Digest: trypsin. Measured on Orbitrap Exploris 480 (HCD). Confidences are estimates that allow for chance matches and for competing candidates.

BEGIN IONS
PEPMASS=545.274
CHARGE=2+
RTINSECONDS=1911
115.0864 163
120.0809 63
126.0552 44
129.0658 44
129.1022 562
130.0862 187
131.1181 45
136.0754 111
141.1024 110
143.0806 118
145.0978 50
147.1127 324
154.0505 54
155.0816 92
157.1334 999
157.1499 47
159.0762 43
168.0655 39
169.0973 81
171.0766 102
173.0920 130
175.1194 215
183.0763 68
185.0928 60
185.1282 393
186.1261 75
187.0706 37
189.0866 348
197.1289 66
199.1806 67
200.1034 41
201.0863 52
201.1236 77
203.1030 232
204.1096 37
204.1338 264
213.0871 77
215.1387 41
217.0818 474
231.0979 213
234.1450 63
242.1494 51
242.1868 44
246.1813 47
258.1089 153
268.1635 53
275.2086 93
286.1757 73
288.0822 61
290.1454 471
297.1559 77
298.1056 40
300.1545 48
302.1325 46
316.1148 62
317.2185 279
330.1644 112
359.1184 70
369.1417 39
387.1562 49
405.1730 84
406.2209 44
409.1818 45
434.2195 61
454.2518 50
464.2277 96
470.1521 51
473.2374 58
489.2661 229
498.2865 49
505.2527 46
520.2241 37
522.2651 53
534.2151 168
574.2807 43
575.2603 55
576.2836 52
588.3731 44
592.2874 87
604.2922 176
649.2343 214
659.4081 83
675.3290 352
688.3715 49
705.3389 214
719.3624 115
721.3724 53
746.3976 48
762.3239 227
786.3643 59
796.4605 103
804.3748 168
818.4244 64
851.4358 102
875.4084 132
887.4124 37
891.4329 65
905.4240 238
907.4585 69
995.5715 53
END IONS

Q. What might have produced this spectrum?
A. ALTEADGDLGK, firm

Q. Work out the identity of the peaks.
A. y1 147.1127 | y2 204.1338 | y3 317.2185 | y5 489.2661 | y6 604.2922 | y7 675.3290 | y8 804.3748 | y9 905.4240 | b2 185.1282 | b3 286.1757 | y1-H2O 129.1022 | y1-NH3 130.0862 | y8-H2O 786.3643 | y9-H2O 887.4124 | b3-H2O 268.1635 | a2 157.1334 | int(DGD) 288.0822 | int(EAD-H2O) 298.1056 | int(TEA) 302.1325 | int(EAD) 316.1148 | int(ADGD) 359.1184

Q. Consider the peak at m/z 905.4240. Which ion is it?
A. The ion at m/z 905.4240 is y9, corresponding to the last 9 residues (TEADGDLGK), charge 1+.

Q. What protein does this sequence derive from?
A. Elongation factor Ts (tsf, Q1LNF7), residues 26 to 36.

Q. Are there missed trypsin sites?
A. No.

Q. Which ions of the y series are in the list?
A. y1, y2, y3, y5, y6, y7, y8 and y9.